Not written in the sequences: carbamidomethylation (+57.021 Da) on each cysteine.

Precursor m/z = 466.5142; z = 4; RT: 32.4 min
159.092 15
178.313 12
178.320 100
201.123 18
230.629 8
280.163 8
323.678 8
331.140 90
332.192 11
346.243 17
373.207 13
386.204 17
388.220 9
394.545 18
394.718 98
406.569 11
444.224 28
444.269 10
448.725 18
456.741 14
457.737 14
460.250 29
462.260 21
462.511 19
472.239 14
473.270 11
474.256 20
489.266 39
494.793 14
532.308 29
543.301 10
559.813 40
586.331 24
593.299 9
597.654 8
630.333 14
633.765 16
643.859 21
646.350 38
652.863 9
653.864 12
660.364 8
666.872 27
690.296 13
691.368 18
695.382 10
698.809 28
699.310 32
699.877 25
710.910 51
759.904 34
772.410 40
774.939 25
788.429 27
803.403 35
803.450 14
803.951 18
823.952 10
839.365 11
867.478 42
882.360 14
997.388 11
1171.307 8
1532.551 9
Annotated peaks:
- c13^2+, 710.910
- c16^2+, 867.478
- b10^2+, 559.813
- z9^2+, 489.266
- y6, 646.350
- z14^2+, 759.904
- c5, 532.308
- y4, 460.250
- z12^2+, 666.872
- c14^2+, 774.939
- b12-H2O^2+, 643.859
- precursor-NH3^4+, 462.260
- precursor-NH3^4+ iso1, 462.511
- b2, 201.123
- c15^2+ iso1, 803.951
- c3, 346.243
- z6, 630.333
- c15^2+, 803.450
- c9^2+, 494.793
- y3, 332.192
- b11^3+, 406.569
- z15^2+, 823.952
- z5, 543.301
- c8^2+, 444.269
- z13^2+, 695.382
- b12^2+, 652.863
- y5^2+, 280.163
- y4^2+, 230.629
- y6^2+, 323.678
- c6, 660.364
Putative peptide: SLKEGQKVTFVSVQGQK (confidence 0.99)
Modifications: none
Error: +0.8 ppm
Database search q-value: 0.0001
Order not fixed by the main ion series: S1-L2, K7-V8
Likely co-fragmented peptide: SGWITSGPK (2+, m/z 466.75): b3 331.140, y4 388.220, b4 444.224, y7 788.429

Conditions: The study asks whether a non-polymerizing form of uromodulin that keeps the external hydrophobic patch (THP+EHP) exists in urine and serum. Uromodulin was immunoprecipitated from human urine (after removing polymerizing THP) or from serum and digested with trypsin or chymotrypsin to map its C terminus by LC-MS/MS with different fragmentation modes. Conditions of this sample: organism: Homo sapiens; method: Orbitrap Fusion Lumos, trypsin digest, EThcD. Cleaved with trypsin. Fragmentation used: EThcD.